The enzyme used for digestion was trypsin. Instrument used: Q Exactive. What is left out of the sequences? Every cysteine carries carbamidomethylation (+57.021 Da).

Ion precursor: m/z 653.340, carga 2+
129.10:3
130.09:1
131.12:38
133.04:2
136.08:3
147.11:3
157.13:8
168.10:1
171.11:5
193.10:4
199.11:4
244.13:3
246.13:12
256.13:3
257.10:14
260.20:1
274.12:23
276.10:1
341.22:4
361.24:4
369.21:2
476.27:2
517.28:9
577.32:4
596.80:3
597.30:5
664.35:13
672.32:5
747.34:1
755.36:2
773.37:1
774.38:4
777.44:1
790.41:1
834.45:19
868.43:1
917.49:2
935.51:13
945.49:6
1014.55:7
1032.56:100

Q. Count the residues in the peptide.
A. Its length is 12 residues.

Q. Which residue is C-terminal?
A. The residue is lysine (K).

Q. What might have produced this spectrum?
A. LCPTGISTDTLK
Est. probability: 0.99

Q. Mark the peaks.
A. y10 at 1032.56, b2 at 274.12, y8 at 834.45, y9 at 935.51, y6 at 664.35, a2 at 246.13, y10-18 at 1014.55, internal GI at 171.11, internal PT at 199.11, y5 at 577.32, y3 at 361.24, internal PTG at 256.13, y1 at 147.11, y11^2+ at 596.80, y1-18 at 129.10, internal PTGI at 369.21, y9-18 at 917.49, C(cam) immonium at 133.04, y4 at 476.27, y2 at 260.20, y7 at 777.44, y1-17 at 130.09

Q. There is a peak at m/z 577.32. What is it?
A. m/z: 577.32 | Ion: y5 | Description: the last 5 residues (TDTLK), charge 1+

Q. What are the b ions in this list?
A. b2.

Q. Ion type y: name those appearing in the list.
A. y1, y2, y3, y4, y5, y6, y7, y8, y9, y10 and y11.